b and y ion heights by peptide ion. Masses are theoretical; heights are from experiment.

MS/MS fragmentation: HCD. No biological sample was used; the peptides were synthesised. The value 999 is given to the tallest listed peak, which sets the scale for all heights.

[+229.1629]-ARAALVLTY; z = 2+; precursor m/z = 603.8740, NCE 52
BEGIN PEAKS
[182.081]=972 [y1]
[283.129]=243 [y2]
[300.195]=864 [b4++]
[301.207]=324 [b1]
[356.737]=351 [b5++]
[406.271]=135 [b6++]
[457.308]=351 [b2]
[528.346]=270 [b3]
[599.383]=891 [b4]
[712.467]=999 [b5]
[811.535]=162 [b6]
END PEAKS

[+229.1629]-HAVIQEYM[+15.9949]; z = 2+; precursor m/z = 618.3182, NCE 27
BEGIN PEAKS
[166.053]=809 [y1]
[329.117]=999 [y2]
[389.742]=250 [b5++]
[438.266]=130 [b2]
[454.264]=969 [b6++]
[458.159]=100 [y3]
[535.795]=170 [b7++]
[537.335]=410 [b3]
[586.218]=120 [y4]
[650.419]=460 [b4]
[778.477]=529 [b5]
[907.520]=899 [b6]
[1070.583]=290 [b7]
END PEAKS

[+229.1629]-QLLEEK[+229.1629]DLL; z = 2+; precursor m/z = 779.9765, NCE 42
BEGIN PEAKS
[358.229]=999 [b1]
[359.239]=70 [y4++]
[471.313]=549 [b2]
[584.397]=310 [b3]
[600.374]=40 [b6++]
[657.887]=490 [b7++]
[713.440]=300 [b4]
[714.429]=100 [b8++]
[717.471]=160 [y4]
[842.482]=190 [b5]
[846.513]=140 [y5]
[975.556]=130 [y6]
[1088.640]=110 [y7]
[1201.724]=90 [y8]
END PEAKS

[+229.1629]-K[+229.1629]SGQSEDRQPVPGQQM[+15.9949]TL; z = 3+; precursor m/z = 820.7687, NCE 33
BEGIN PEAKS
[233.150]=70 [y2]
[380.185]=30 [y3]
[430.274]=10 [b4++]
[473.790]=10 [b5++]
[508.244]=10 [y4]
[538.311]=30 [b6++]
[587.428]=10 [b1]
[595.825]=100 [b7++]
[673.875]=70 [b8++]
[737.904]=100 [b9++]
[786.431]=80 [b10++]
[790.376]=300 [y7]
[835.965]=999 [b11++]
[884.491]=10 [b12++]
[913.002]=50 [b13++]
[977.031]=150 [b14++]
[986.498]=10 [y9]
[1041.061]=110 [b15++]
[1114.578]=20 [b16++]
[1190.642]=20 [b7]
END PEAKS

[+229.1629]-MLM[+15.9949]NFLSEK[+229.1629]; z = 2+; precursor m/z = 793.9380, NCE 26
BEGIN PEAKS
[361.211]=739 [b1]
[376.276]=979 [y1]
[474.295]=440 [b2]
[505.318]=420 [y2]
[592.350]=999 [y3]
[621.330]=410 [b3]
[705.434]=659 [y4]
[735.373]=380 [b4]
[852.503]=450 [y5]
[882.442]=669 [b5]
[966.546]=569 [y6]
[1082.558]=310 [b7]
[1113.581]=709 [y7]
[1211.600]=939 [b8]
[1226.665]=719 [y8]
END PEAKS

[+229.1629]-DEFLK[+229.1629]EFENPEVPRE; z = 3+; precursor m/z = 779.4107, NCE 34
BEGIN PEAKS
[345.197]=368 [b1]
[363.693]=26 [y6++]
[401.214]=421 [y3]
[474.240]=237 [b2]
[500.283]=526 [y4]
[546.329]=315 [b5++]
[610.850]=579 [b6++]
[621.308]=184 [b3]
[629.325]=26 [y5]
[684.384]=289 [b7++]
[726.378]=447 [y6]
[734.392]=131 [b4]
[748.906]=683 [b8++]
[801.920]=131 [y11++]
[805.927]=999 [b9++]
[840.421]=315 [y7]
[854.453]=53 [b10++]
[858.462]=105 [y12++]
[918.975]=789 [b11++]
[931.996]=210 [y13++]
[968.509]=210 [b12++]
[969.464]=210 [y8]
[996.517]=158 [y14++]
[1017.035]=53 [b13++]
[1116.532]=184 [y9]
[1245.575]=105 [y10]
END PEAKS

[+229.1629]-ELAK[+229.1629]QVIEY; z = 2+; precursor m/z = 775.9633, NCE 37
BEGIN PEAKS
[182.081]=20 [y1]
[311.124]=10 [y2]
[359.213]=300 [b1]
[450.800]=190 [b4++]
[472.297]=180 [b2]
[514.829]=989 [b5++]
[543.334]=160 [b3]
[564.363]=999 [b6++]
[620.905]=490 [b7++]
[685.426]=370 [b8++]
[900.592]=40 [b4]
[1008.593]=50 [y6]
[1028.651]=50 [b5]
[1079.630]=50 [y7]
[1127.719]=30 [b6]
[1192.714]=50 [y8]
END PEAKS

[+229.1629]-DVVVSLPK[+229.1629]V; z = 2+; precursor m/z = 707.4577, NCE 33
BEGIN PEAKS
[345.197]=460 [b1]
[444.266]=480 [b2]
[475.344]=30 [y2]
[543.334]=529 [b3]
[572.397]=999 [y3]
[642.402]=380 [b4]
[648.918]=280 [b8++]
[685.481]=150 [y4]
[729.434]=280 [b5]
[772.513]=350 [y5]
[842.518]=200 [b6]
[871.581]=210 [y6]
[970.650]=130 [y7]
[1069.718]=70 [y8]
END PEAKS

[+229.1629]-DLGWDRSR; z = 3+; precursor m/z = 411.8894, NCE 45
BEGIN PEAKS
[175.119]=390 [y1]
[209.630]=210 [y3++]
[262.151]=320 [y2]
[267.143]=20 [y4++]
[345.197]=999 [b1]
[388.694]=50 [y6++]
[418.252]=30 [y3]
[445.236]=90 [y7++]
[458.281]=230 [b2]
[515.303]=230 [b3]
[816.409]=20 [b5]
END PEAKS

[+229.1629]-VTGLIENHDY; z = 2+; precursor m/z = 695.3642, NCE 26
BEGIN PEAKS
[182.081]=70 [y1]
[297.108]=130 [y2]
[329.239]=250 [b1]
[430.286]=100 [b2]
[434.167]=559 [y3]
[487.308]=90 [b3]
[547.314]=390 [b8++]
[548.210]=400 [y4]
[600.392]=509 [b4]
[604.827]=989 [b9++]
[677.253]=160 [y5]
[713.476]=629 [b5]
[790.337]=50 [y6]
[842.518]=759 [b6]
[956.561]=999 [b7]
[960.442]=120 [y8]
[1061.490]=50 [y9]
END PEAKS

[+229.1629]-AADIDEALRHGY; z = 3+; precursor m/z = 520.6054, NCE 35
BEGIN PEAKS
[182.081]=120 [y1]
[239.103]=140 [y2]
[266.635]=10 [y4++]
[301.207]=30 [b1]
[323.177]=50 [y5++]
[358.696]=120 [y6++]
[372.244]=80 [b2]
[376.162]=130 [y3]
[423.217]=150 [y7++]
[480.730]=100 [y8++]
[487.271]=999 [b3]
[532.263]=180 [y4]
[537.272]=60 [y9++]
[592.827]=460 [b9++]
[600.355]=280 [b4]
[645.347]=350 [y5]
[661.357]=150 [b10++]
[689.867]=90 [b11++]
[715.382]=529 [b5]
[716.384]=410 [y6]
[844.425]=130 [b6]
[845.426]=220 [y7]
[915.462]=60 [b7]
[960.453]=170 [y8]
[1028.546]=10 [b8]
END PEAKS

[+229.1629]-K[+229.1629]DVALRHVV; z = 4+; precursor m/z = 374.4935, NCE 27
BEGIN PEAKS
[118.086]=80 [y1]
[217.155]=50 [y2]
[294.218]=10 [b1++]
[351.731]=210 [b2++]
[381.253]=260 [b6+++]
[397.256]=30 [y7++]
[401.265]=90 [b3++]
[426.940]=999 [b7+++]
[436.784]=70 [b4++]
[459.963]=380 [b8+++]
[493.326]=40 [b5++]
[510.315]=20 [y4]
[571.377]=250 [b6++]
[623.399]=20 [y5]
[639.906]=30 [b7++]
[694.436]=20 [y6]
END PEAKS

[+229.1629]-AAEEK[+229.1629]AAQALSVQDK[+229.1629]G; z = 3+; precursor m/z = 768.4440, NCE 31
BEGIN PEAKS
[301.207]=180 [b1]
[338.695]=20 [y4++]
[372.244]=90 [b2]
[388.229]=10 [y5++]
[433.297]=999 [y2]
[494.297]=200 [b5++]
[501.287]=140 [b3]
[529.816]=310 [b6++]
[548.324]=250 [y3]
[565.335]=509 [b7++]
[629.364]=819 [b8++]
[630.330]=140 [b4]
[664.882]=959 [b9++]
[676.383]=420 [y4]
[721.424]=909 [b10++]
[764.940]=629 [b11++]
[775.451]=250 [y5]
[814.475]=140 [b12++]
[837.501]=100 [y12++]
[862.483]=450 [y6]
[878.504]=120 [b13++]
[902.022]=80 [y13++]
[936.017]=430 [b14++]
[966.544]=50 [y14++]
[975.567]=190 [y7]
[1002.062]=110 [y15++]
[1046.604]=140 [y8]
[1058.625]=20 [b6]
[1129.662]=30 [b7]
[1174.663]=90 [y9]
[1245.700]=40 [y10]
[1257.720]=20 [b8]
[1316.737]=40 [y11]
[1441.842]=20 [b10]
END PEAKS

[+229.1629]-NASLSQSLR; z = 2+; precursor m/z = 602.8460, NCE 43
BEGIN PEAKS
[175.119]=999 [y1]
[288.203]=110 [y2]
[344.213]=320 [b1]
[375.235]=70 [y3]
[415.250]=250 [b2]
[502.282]=490 [b3]
[503.294]=120 [y4]
[590.326]=90 [y5]
[615.366]=360 [b4]
[702.398]=260 [b5]
[703.410]=150 [y6]
[790.442]=90 [y7]
[830.457]=150 [b6]
[861.479]=130 [y8]
[917.489]=110 [b7]
END PEAKS